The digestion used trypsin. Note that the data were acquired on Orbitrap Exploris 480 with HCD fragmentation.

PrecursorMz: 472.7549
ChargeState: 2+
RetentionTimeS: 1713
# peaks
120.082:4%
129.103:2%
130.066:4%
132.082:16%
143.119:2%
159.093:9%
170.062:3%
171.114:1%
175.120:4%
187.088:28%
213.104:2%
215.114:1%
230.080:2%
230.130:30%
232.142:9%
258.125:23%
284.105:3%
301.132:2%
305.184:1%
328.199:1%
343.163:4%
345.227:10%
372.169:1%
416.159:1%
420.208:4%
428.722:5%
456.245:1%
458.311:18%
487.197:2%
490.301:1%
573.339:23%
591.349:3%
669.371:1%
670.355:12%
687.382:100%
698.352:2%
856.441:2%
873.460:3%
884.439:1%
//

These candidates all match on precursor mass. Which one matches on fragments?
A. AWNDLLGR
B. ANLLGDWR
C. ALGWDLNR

A. Matched b and y ions per candidate: 10 for A, 2 for B and 2 for C.

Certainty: 99%
Labelled peaks: [(143.119, "internal LG-CO"), (159.093, "imm. W"), (171.114, "internal LG"), (175.120, "y1"), (215.114, "y2-NH3"), (230.080, "internal ND"), (230.130, "a2"), (232.142, "y2"), (258.125, "b2"), (301.132, "internal WN"), (328.199, "y3-NH3"), (343.163, "internal NDL"), (345.227, "y3"), (372.169, "b3"), (416.159, "internal WND"), (428.722, "y7-NH3++"), (456.245, "internal NDLL"), (458.311, "y4"), (487.197, "b4"), (573.339, "y5"), (669.371, "y6-H2O"), (670.355, "y6-NH3"), (687.382, "y6"), (856.441, "y7-NH3"), (873.460, "y7")]